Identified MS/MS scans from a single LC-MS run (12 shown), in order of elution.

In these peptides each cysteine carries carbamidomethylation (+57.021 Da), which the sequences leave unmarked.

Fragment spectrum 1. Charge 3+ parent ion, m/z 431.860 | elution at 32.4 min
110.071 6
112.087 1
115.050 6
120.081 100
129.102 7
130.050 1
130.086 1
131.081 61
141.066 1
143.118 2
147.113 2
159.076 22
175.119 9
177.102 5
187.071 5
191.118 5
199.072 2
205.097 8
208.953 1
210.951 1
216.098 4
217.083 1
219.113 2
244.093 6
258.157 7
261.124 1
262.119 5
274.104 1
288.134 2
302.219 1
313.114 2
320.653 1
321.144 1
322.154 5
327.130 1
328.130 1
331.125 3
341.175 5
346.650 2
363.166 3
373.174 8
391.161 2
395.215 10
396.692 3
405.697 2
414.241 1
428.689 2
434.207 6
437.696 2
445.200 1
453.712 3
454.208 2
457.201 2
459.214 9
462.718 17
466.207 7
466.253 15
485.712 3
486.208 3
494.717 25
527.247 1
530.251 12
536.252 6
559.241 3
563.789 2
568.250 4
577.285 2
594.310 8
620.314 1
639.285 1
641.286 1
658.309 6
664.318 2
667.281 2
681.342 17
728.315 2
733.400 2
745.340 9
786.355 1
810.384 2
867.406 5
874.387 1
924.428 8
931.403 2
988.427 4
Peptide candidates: {"SAFGGESQAHM[Oxidation]R": 0.99}
Formula: C52H80N18O19S
Intensity explained: 91%
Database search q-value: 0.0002
Precursor neutral mass: 1292.558 Da
Ion assignments: y1 175.119, y2 322.154, y3 459.214, y4 530.251, y5 658.309, y6 745.340, y6 2+ 373.174, y7 874.387, y7 2+ 437.696, y8 931.403, y8 2+ 466.207, y9 988.427, y9 2+ 494.717, y10 2+ 568.250, b2 159.076, b4 363.166, y2-CH4SO 258.157, y3-CH4SO 395.215, y4-CH4SO 466.253, y5-CH4SO 594.310, y5-NH3 641.286, y5-NH3 2+ 321.144, y6-CH4SO 681.342, y6-NH3 728.315, y6-CH4SO 2+ 341.175, y7-CH4SO 810.384, y7-CH4SO 2+ 405.697, y7-H2O 2+ 428.689, y8-CH4SO 867.406, y8-CH4SO 2+ 434.207, y8-H2O 2+ 457.201, y9-CH4SO 924.428, y9-CH4SO 2+ 462.718, y9-H2O 2+ 485.712, y9-NH3 2+ 486.208, y10-CH4SO 2+ 536.252, y10-H2O 2+ 559.241, b2-H2O 141.066, b3-H2O 288.134, a2 131.081, internal-GG 115.050, internal-FG-CO 177.102, internal-GE 187.071, internal-AF-CO 191.118, internal-ES-H2O 199.072, internal-FG 205.097, internal-SQ 216.098, internal-ES 217.083, internal-AF 219.113, internal-GGE 244.093, internal-FGG 262.119, internal-GES 274.104, internal-GGES 331.125, internal-FGGE 391.161, imm. H 110.071, imm. R-NH3 112.087, imm. F 120.081

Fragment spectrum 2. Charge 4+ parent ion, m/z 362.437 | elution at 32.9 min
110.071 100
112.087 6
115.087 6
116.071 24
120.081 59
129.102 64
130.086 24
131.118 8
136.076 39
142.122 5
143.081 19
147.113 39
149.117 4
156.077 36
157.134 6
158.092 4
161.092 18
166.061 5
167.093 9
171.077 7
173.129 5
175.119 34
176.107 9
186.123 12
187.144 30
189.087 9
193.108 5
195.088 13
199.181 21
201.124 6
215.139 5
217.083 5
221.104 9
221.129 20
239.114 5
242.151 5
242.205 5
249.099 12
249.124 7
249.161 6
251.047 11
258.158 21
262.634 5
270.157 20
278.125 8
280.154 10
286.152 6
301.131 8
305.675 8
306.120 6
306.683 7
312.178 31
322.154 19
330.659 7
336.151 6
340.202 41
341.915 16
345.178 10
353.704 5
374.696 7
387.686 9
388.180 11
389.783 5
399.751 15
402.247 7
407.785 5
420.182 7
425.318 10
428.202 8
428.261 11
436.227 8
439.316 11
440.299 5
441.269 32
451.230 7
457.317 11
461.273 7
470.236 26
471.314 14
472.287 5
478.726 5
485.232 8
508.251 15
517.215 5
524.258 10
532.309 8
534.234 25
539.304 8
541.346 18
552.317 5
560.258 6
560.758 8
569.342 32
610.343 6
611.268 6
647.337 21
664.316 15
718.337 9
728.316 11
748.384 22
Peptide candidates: {"TIIYTHGHPDHR": 0.99}
Formula: C64H95N21O18
Intensity explained: 22%
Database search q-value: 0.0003
Precursor neutral mass: 1445.719 Da
Ion assignments: y1 175.119, y2 312.178, y4 524.258, y4 2+ 262.634, y6 718.337, y7 2+ 428.202, y8 2+ 478.726, y9 2+ 560.258, b2 215.139, y1-NH3 158.092, y5-H2O 2+ 322.154, a2 187.144, imm. H 110.071, imm. R-NH3 112.087, imm. Y 136.076

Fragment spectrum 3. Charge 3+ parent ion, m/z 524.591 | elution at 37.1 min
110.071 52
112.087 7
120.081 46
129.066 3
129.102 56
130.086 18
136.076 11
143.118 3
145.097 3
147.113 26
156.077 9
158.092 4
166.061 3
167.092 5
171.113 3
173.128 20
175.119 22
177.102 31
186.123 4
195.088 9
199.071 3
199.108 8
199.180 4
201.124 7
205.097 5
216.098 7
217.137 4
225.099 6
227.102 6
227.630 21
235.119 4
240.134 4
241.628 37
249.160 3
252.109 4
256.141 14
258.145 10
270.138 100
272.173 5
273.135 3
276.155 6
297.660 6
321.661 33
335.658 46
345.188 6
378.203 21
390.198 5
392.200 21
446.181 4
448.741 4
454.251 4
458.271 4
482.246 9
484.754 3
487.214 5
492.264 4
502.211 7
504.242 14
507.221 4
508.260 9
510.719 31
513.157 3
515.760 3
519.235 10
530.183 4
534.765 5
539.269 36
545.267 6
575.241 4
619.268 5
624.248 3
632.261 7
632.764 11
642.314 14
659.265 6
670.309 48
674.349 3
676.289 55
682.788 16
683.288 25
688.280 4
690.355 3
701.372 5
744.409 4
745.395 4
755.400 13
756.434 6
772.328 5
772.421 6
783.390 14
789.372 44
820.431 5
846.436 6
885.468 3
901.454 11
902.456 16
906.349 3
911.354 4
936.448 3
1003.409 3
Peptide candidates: {"RTSHGMILGDNNEK": 0.99}
Formula: C63H106N22O23S
Intensity explained: 56%
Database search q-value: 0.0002
Precursor neutral mass: 1570.751 Da
Ion assignments: y1 147.113, y2 276.155, y3 390.198, y4 504.242, y5 619.268, y6 676.289, y7 789.372, y8 902.456, b3 345.188, b4 482.246, b4 2+ 241.628, b5 539.269, b5 2+ 270.138, b6 670.309, b6 2+ 335.658, b7 783.390, b7 2+ 392.200, b8 2+ 448.741, b10 2+ 534.765, y1-H2O 129.102, y1-NH3 130.086, y2-H2O 258.145, y4-NH3 487.214, y6-NH3 659.265, a4 454.251, a6 642.314, a7 755.400, internal-LG-CO 143.118, internal-HG-CO 167.092, internal-LG 171.113, internal-HG 195.088, internal-SH 225.099, imm. H 110.071, imm. R-NH3 112.087

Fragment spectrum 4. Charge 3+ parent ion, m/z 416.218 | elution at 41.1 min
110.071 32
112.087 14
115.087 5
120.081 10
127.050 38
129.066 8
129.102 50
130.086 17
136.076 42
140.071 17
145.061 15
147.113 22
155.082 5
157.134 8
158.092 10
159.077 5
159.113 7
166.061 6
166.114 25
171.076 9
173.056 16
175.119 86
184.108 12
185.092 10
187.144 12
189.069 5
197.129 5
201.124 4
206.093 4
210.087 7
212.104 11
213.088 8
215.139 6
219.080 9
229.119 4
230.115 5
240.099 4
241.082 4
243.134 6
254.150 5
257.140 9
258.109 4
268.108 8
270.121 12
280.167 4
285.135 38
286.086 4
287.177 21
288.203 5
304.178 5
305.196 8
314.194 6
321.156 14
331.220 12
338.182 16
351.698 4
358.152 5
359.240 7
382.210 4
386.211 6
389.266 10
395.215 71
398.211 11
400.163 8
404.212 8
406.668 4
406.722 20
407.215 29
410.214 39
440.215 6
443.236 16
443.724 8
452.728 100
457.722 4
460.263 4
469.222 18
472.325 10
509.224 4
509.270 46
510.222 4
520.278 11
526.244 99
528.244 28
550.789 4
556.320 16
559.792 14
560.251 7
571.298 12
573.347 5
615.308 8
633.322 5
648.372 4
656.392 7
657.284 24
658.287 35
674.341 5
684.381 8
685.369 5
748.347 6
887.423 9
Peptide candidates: {"QTIDSEIERR": 0.99}
Formula: C50H87N17O20
Intensity explained: 40%
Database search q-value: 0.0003
Precursor neutral mass: 1245.632 Da
Ion assignments: y1 175.119, y2 331.220, y2 2+ 166.114, y3 460.263, y4 573.347, y4 2+ 287.177, y5 2+ 351.698, y6 2+ 395.215, y7 2+ 452.728, y8 2+ 509.270, y9 2+ 559.792, b2 230.115, y1-NH3 158.092, y2-NH3 314.194, y3-NH3 443.236, y4-NH3 556.320, y5-H2O 684.381, y5-NH3 685.369, y6-H2O 2+ 386.211, y7-NH3 887.423, y7-H2O 2+ 443.724, y9-H2O 2+ 550.789, b2-H2O 212.104, b2-NH3 213.088, b4-H2O 440.215, precursor-H2O 3+ 410.214, internal-TI-CO 187.144, internal-TI-H2O 197.129, internal-ID-CO 201.124, internal-TI 215.139, internal-ID 229.119, internal-EI 243.134, imm. R-NH3 112.087

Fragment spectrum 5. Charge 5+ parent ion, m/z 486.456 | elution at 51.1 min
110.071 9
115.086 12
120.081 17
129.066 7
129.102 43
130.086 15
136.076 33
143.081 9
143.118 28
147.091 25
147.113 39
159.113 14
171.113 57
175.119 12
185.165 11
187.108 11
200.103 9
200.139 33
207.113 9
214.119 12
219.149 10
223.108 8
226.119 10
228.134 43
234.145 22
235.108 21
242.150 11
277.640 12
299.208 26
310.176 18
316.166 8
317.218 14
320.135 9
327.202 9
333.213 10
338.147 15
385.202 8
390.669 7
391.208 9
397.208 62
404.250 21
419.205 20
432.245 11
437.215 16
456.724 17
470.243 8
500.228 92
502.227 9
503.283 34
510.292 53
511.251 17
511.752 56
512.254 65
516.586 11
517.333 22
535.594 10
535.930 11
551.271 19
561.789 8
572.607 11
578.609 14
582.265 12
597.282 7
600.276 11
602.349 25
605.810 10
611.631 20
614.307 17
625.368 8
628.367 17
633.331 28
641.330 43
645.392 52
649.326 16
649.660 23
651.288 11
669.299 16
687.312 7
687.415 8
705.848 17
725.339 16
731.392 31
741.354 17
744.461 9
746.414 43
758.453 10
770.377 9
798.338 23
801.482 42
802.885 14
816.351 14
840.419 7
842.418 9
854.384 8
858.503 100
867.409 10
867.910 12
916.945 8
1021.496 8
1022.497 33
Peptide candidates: {"LGAAAVIVEGHEAGGHLGTERPMR": 0.99}
Formula: C103H170N34O32S
Intensity explained: 17%
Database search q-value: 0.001
Precursor neutral mass: 2427.244 Da
Ion assignments: y1 175.119, y4 3+ 187.108, y10 3+ 385.202, y11 2+ 605.810, y12 2+ 641.330, y13 2+ 705.848, y14 3+ 516.586, y15 2+ 802.885, y15 3+ 535.594, y16 2+ 867.409, y16 3+ 578.609, y17 2+ 916.945, y17 3+ 611.631, y18 3+ 649.326, b2 171.113, b3 242.150, a2 143.118, imm. H 110.071, y15 3+ isotope 535.930, y18 3+ isotope 649.660, y16 2+ isotope 867.910
Probably mixed in: LGGVQIAVSK, 2+, precursor 486.30. Ions: y1 147.113, b3 228.134, y2 234.145, b4 327.202, y3 333.213, y4 404.250, y5 517.333, y6 645.392, y7 744.461, y8 801.482, y9 858.503

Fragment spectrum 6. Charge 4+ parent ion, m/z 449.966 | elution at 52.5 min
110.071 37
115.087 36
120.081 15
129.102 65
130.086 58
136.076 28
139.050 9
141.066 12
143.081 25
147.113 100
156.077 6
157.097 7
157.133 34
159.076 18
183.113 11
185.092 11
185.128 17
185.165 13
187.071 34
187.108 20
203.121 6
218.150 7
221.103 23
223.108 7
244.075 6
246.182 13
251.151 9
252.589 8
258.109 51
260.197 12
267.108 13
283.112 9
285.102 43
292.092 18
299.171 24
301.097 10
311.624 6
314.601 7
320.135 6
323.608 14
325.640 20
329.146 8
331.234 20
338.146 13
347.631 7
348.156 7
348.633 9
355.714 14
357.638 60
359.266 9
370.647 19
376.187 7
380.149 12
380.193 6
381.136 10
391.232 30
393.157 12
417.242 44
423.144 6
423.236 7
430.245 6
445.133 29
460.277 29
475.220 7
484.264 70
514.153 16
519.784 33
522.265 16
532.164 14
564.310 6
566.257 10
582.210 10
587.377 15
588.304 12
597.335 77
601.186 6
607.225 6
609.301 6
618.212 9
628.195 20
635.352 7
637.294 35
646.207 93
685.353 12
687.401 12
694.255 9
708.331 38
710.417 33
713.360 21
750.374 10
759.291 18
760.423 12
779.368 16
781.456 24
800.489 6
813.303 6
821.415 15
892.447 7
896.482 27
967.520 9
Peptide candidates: {"M[Oxidation]HCSNLAADALHEAIK": 0.99}
Formula: C74H121N23O25S2
Intensity explained: 64%
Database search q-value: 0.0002
Precursor neutral mass: 1795.835 Da
Ion assignments: y1 147.113, y2 260.197, y3 331.234, y4 460.277, y5 597.335, y5 2+ 299.171, y6 710.417, y6 2+ 355.714, y7 781.456, y7 2+ 391.232, y8 896.482, y9 967.520, y9 2+ 484.264, y10 2+ 519.784, b2 285.102, b3 445.133, b4 532.164, b5 646.207, b5 2+ 323.608, b6 759.291, b6 2+ 380.149, y1-H2O 129.102, y1-NH3 130.086, b2-CH4SO 221.103, b3-CH4SO 381.136, b4-H2O 514.153, b5-CH4SO 582.210, b5-H2O 628.195, b5-H2O 2+ 314.601, b7-NH3 813.303, a5 618.212, internal-AA-CO 115.087, internal-AA 143.081, internal-LA-CO 157.133, internal-AD-CO 159.076, internal-LA 185.128, internal-AD 187.071, internal-LH 251.151, internal-AAD 258.109, internal-HE 267.108, internal-HEA-H2O 320.135, internal-AADA 329.146, internal-HEA 338.146, internal-LHE 380.193, imm. H 110.071

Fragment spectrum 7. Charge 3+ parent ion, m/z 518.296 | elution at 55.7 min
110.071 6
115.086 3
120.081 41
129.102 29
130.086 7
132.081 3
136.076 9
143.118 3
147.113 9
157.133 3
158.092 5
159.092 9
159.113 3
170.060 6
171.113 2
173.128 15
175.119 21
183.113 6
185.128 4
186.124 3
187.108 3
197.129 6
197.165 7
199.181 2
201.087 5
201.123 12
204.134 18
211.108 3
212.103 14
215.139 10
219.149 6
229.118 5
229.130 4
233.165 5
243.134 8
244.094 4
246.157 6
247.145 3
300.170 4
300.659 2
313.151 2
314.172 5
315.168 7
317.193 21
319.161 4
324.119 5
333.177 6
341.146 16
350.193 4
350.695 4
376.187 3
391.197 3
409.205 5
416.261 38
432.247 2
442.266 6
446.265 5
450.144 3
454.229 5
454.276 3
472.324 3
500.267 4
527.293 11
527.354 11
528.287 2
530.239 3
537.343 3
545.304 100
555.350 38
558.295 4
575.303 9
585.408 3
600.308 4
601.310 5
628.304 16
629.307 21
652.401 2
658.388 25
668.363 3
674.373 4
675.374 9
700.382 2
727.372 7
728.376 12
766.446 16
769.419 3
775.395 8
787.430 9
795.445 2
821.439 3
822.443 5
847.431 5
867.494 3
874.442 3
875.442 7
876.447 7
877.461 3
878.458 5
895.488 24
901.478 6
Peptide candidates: {"KIAELPNEIEVAAR": 0.99}
Formula: C68H117N19O22
Intensity explained: 53%
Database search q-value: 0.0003
Precursor neutral mass: 1551.866 Da
Ion assignments: y1 175.119, y2 246.157, y3 317.193, y4 416.261, y5 545.304, y6 658.388, y7 787.430, y8 901.478, b4 442.266, b5 555.350, b6 652.401, b7 766.446, b8 895.488, y1-NH3 158.092, y2-NH3 229.130, y3-NH3 300.170, y5-H2O 527.293, y7-H2O 769.419, b5-H2O 537.343, b8-NH3 878.458, a5 527.354, a8 867.494, internal-VA-CO 143.118, internal-IA-CO 157.133, internal-VA 171.113, internal-IA 185.128, internal-AE 201.087, internal-EV-CO 201.123, internal-EV-H2O 211.108, internal-PN 212.103, internal-EL-CO 215.139, internal-EV 229.118, internal-EL 243.134, internal-NE 244.094, internal-IAE 314.172, internal-PNE 341.146, internal-ELPN 454.229

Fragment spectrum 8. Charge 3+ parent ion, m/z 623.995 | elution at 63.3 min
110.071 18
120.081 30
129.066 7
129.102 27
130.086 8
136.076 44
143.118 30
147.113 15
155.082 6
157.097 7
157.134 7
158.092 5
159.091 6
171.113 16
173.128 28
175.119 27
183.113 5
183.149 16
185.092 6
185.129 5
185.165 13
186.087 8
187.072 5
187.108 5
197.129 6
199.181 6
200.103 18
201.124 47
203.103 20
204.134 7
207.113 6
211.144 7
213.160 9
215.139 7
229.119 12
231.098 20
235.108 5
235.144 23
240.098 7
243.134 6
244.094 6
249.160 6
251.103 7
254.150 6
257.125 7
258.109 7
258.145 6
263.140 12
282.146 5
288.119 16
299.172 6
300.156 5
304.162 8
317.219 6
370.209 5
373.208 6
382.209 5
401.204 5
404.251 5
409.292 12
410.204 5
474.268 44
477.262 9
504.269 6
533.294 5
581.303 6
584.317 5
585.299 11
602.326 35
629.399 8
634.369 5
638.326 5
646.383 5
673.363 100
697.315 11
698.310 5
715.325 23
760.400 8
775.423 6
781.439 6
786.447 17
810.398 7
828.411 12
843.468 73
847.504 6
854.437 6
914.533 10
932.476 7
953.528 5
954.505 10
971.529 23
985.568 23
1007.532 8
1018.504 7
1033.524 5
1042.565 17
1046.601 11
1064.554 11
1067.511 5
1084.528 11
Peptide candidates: {"TEGIEQGLAQGIAQGIER": 0.99}
Formula: C78H132N24O29
Intensity explained: 52%
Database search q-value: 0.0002
Precursor neutral mass: 1868.963 Da
Ion assignments: y1 175.119, y2 304.162, y4 474.268, y5 602.326, y6 673.363, y7 786.447, y8 843.468, y9 971.529, y10 1042.565, b2 231.098, b3 288.119, b4 401.204, b7 715.325, b8 828.411, b11 1084.528, y1-NH3 158.092, y5-H2O 584.317, y5-NH3 585.299, y9-NH3 954.505, y9-H2O 2+ 477.262, b7-H2O 697.315, b8-H2O 810.398, b11-NH3 1067.511, a2 203.103, a4 373.208, internal-GI-CO 143.118, internal-LA-CO 157.134, internal-GI 171.113, internal-LA 185.129, internal-QG 186.087, internal-EG 187.072, internal-AQ 200.103, internal-IE-CO 215.139, internal-EQ-H2O 240.098, internal-IE 243.134, internal-AQG 257.125, internal-EQ 258.109, internal-EGI-H2O 282.146, internal-QGL 299.172, internal-EGI 300.156, internal-QGLA 370.209
Probably mixed in: DLDQELESLGK, 2+, precursor 623.81. Ions: y1 147.113, y2 204.134, b2 229.119, y3 317.219, y4 404.251, y5 533.294, y7 775.423, y9 1018.504

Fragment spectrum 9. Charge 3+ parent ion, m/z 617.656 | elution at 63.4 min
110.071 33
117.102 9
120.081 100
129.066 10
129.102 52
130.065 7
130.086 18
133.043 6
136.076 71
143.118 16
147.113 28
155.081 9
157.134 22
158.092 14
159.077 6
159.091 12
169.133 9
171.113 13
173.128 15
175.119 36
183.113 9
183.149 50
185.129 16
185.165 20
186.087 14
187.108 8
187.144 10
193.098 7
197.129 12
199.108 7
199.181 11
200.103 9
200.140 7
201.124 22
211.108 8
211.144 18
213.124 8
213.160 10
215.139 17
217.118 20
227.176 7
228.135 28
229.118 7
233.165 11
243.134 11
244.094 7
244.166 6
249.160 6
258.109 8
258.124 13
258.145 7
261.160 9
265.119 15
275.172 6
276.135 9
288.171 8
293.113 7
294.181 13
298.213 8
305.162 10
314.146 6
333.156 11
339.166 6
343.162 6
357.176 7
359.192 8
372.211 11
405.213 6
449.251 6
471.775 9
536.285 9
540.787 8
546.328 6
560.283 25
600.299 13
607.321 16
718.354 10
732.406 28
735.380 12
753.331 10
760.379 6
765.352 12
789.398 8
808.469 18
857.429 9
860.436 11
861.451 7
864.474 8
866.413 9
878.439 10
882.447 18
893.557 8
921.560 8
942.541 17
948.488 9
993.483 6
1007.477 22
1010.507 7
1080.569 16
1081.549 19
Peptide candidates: {"VQFGQPIAQFQANQFK": 0.99}
Formula: C86H127N23O23
Intensity explained: 28%
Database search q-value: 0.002
Precursor neutral mass: 1849.946 Da
Ion assignments: y1 147.113, y2 294.181, y4 536.285, y5 607.321, y6 735.380, y7 882.447, y8 1010.507, y9 1081.549, b2 228.135, b5 560.283, y1-H2O 129.102, y1-NH3 130.086, y3-NH3 405.213, y6-NH3 718.354, y8-NH3 993.483, b2-NH3 211.108, a2 200.140, internal-QAN 314.146, internal-QFG 333.156, imm. F 120.081

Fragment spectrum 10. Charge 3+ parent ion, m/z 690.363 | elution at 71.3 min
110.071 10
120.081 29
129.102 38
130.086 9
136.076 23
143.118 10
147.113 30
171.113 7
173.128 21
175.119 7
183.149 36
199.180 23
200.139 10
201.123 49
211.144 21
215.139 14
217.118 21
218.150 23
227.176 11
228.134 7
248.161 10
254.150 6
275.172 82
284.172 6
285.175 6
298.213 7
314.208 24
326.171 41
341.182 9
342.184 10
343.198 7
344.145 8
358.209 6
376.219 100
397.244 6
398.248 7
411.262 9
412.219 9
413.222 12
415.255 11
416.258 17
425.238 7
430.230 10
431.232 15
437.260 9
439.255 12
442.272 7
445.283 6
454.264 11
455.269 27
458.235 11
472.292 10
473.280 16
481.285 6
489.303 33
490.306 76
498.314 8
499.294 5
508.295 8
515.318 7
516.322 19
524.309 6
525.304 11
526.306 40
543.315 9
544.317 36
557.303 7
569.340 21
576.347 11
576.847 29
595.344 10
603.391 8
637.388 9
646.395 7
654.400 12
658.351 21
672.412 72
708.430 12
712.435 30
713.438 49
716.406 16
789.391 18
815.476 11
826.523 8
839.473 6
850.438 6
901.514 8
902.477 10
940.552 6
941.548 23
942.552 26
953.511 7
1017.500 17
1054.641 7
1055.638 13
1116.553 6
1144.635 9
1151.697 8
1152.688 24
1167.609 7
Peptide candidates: {"IPIDVVAMNVDLMTVSSHK": 0.90}
Formula: C90H153N23O28S2
Intensity explained: 17%
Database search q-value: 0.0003
Precursor neutral mass: 2068.067 Da
Ion assignments: y1 147.113, y2 284.172, y4 458.235, y5 557.303, y6 658.351, y7 789.391, y8 902.477, y9 1017.500, b2 211.144, b4 439.255, b6 637.388, b7 708.430, b8 839.473, b9 953.511, b11 1167.609, y1-H2O 129.102, y1-NH3 130.086, a2 183.149, a4 411.262, imm. H 110.071

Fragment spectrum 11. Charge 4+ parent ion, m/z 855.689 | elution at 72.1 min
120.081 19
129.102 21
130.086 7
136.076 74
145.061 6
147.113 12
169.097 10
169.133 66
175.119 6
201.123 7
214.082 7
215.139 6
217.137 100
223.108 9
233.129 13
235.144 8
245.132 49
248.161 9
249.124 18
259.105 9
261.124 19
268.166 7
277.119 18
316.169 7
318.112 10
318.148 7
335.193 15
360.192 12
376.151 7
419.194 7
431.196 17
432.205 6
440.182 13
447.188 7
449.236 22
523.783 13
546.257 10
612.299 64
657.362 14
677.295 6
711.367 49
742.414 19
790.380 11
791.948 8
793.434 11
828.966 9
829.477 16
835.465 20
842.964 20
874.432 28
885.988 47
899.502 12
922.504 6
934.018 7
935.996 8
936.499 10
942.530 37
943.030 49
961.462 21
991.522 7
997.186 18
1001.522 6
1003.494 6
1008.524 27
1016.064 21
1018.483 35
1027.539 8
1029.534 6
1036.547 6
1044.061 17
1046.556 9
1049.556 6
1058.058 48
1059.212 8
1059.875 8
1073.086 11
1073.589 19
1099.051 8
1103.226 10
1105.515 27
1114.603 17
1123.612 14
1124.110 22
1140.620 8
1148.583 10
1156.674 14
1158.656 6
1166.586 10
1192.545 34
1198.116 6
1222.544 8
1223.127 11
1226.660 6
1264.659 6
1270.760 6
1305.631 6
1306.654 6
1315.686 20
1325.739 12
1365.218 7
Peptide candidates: {"IMADPYVGKLAFFRVYSGVLSSGSYVYNSTK": 0.99}
Formula: C159H239N37O45S
Intensity explained: 54%
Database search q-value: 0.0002
Precursor neutral mass: 3418.727 Da
Ion assignments: y1 147.113, y2 248.161, y3 335.193, y4 449.236, y5 612.299, y6 711.367, y7 874.432, y8 961.462, y9 1018.483, y10 1105.515, y11 1192.545, y12 1305.631, y21 2+ 1166.586, y22 2+ 1223.127, y24 2+ 1315.686, y25 2+ 1365.218, y27 3+ 997.186, y29 3+ 1059.212, b2 245.132, b3 316.169, b4 431.196, b7 790.380, b16 2+ 936.499, b18 2+ 1008.524, b19 2+ 1058.058, b20 2+ 1114.603, y1-H2O 129.102, y1-NH3 130.086, y4-NH3 432.205, b24-H2O 2+ 1264.659, a2 217.137, internal-SG 145.061, internal-LS 201.123, internal-PY-CO 233.129, internal-PY 261.124, internal-MAD 318.112, internal-PYV 360.192, internal-DPY 376.151, internal-ADPY 447.188, imm. F 120.081, imm. Y 136.076

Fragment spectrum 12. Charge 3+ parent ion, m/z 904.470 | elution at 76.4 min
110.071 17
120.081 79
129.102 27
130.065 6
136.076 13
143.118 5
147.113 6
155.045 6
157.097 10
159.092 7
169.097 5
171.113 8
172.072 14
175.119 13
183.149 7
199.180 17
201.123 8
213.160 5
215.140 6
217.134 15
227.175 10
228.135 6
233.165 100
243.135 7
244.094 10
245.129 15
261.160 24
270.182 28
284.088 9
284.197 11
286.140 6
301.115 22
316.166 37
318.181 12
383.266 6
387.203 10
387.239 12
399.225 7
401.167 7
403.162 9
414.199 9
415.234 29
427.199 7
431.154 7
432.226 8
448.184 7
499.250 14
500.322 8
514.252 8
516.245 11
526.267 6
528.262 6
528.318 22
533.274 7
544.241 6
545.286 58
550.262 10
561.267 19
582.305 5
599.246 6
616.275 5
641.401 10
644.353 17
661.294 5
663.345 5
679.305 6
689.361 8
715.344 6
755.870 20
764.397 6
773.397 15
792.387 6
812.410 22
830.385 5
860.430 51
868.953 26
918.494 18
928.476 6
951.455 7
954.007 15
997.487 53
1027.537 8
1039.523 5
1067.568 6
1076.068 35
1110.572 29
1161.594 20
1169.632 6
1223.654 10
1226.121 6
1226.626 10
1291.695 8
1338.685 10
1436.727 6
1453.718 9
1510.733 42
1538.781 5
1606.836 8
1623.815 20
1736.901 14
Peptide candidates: {"FIGNEPFAVLLGDDIIHSEVPCLR": 0.99}
Formula: C123H191N31O36S
Intensity explained: 74%
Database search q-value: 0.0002
Precursor neutral mass: 2710.388 Da
Ion assignments: y1 175.119, y4 545.286, y5 644.353, y6 773.397, y6 2+ 387.203, y7 860.430, y8 997.487, y8 2+ 499.250, y9 1110.572, y10 1223.654, y11 1338.685, y12 1453.718, y13 1510.733, y13 2+ 755.870, y14 1623.815, y14 2+ 812.410, y15 1736.901, y15 2+ 868.953, y16 2+ 918.494, y17 2+ 954.007, y18 2+ 1027.537, y19 2+ 1076.068, y22 2+ 1226.121, b2 261.160, b3 318.181, b4 432.226, b5 561.267, y4-NH3 528.262, b5-NH3 544.241, a2 233.165, a5 533.274, internal-IG-CO 143.118, internal-IG 171.113, internal-GN 172.072, internal-LL-CO 199.180, internal-VL 213.160, internal-PF-CO 217.134, internal-LL 227.175, internal-NE 244.094, internal-PF 245.129, internal-AVL 284.197, internal-LGD 286.140, internal-GNE 301.115, internal-PFA 316.166, internal-VLLG 383.266, internal-LLGD 399.225, internal-LGDD 401.167, internal-IGNE 414.199, internal-PFAV 415.234, internal-PFAVL 528.318, internal-PFAVLL 641.401, imm. H 110.071, imm. F 120.081, y22 2+ isotope 1226.626

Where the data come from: Proteins were cut into peptides with trypsin. Tandem mass spectra were obtained on Orbitrap Exploris 480 by means of HCD fragmentation.